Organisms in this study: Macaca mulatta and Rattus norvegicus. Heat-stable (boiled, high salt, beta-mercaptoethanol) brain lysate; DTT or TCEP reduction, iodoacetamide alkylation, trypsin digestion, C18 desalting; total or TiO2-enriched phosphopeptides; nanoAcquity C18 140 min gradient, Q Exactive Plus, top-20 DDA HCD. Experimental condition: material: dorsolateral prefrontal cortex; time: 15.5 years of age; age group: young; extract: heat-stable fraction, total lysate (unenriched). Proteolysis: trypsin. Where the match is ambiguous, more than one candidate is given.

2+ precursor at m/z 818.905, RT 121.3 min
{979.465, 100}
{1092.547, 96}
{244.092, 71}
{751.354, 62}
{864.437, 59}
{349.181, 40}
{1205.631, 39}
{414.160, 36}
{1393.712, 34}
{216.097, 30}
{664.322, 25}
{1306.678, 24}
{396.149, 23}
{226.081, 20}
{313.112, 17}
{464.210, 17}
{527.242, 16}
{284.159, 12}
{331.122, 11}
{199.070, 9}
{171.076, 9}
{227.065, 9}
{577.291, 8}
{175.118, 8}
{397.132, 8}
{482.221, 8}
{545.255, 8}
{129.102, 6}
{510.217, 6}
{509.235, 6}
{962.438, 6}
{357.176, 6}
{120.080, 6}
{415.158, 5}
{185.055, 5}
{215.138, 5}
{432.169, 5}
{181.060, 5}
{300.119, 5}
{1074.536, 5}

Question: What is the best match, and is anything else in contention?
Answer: NESTLLDLSSIDSSR, probability 99%

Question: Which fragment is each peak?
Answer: 175.118: y(1); 349.181: y(3); 464.210: y(4); 577.291: y(5); 664.322: y(6); 751.354: y(7); 864.437: y(8); 979.465: y(9); 1092.547: y(10); 1205.631: y(11); 1306.678: y(12); 1393.712: y(13); 244.092: b(2); 331.122: b(3); 432.169: b(4); 545.255: b(5); 962.438: y(9)-NH3; 1074.536: y(10)-H2O; 226.081: b(2)-H2O; 227.065: b(2)-NH3; 313.112: b(3)-H2O; 414.160: b(4)-H2O; 527.242: b(5)-H2O; 216.097: a(2); 215.138: int(TL)

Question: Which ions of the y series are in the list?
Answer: y1, y3, y4, y5, y6, y7, y8, y9, y10, y11, y12 and y13.